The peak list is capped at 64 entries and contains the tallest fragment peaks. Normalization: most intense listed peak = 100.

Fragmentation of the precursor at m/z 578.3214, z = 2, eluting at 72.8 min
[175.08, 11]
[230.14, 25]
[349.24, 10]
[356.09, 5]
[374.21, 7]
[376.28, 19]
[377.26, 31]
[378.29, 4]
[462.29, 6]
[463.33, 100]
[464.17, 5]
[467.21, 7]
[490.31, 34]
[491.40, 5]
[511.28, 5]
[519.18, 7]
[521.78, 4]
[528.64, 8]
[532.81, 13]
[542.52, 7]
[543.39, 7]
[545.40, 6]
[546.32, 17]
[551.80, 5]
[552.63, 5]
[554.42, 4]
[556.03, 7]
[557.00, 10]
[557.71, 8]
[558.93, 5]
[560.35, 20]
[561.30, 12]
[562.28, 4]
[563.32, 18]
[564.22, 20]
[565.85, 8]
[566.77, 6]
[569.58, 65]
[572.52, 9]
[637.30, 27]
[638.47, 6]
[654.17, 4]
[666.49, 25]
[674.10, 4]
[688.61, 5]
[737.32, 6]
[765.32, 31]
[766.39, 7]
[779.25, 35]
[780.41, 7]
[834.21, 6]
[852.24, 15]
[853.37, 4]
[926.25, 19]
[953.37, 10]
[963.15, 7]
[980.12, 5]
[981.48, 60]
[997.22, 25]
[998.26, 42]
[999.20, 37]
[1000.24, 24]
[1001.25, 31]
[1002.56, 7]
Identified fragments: 569.58 prec-18^2 | 981.48 b6 | 779.25 y6 | 490.31 b2 | 765.32 b4 | 377.26 b1 | 637.30 b3 | 666.49 y5 | 852.24 b5 | 175.08 y1 | 349.24 a1 | 519.18 y4 | 780.41 y6+i | 374.21 y3-17 | 766.39 b4+i | 638.47 b3+i | 462.29 a2 | 491.40 b2+i | 853.37 b5+i | 378.29 b1+i
Ranked matches:
1. [+229.1629]-FIFQSER, 0.99
Molecular formula: C51[13C]4H83N12[15N]O14 | Calculated mass: 1154.6287 Da | Explained intensity: 40% | Bond coverage: 6 of 6 | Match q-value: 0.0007 | Organism: Homo sapiens | Observed mass: 1154.628 Da

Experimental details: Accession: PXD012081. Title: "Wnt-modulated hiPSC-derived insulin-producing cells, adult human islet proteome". Sampled organism(s): Homo sapiens. Recorded for this sample: run type: fraction series; material: hiPSC-derived pancreatic endocrine cells and adult pancreatic islets (mixed in TMT pool); extract: basic pH reversed-phase peptide fraction. Cleavage enzyme: trypsin. Instrument and fragmentation method: Orbitrap Fusion, CID. MS2 resolution: low (0.5 m/z tolerance).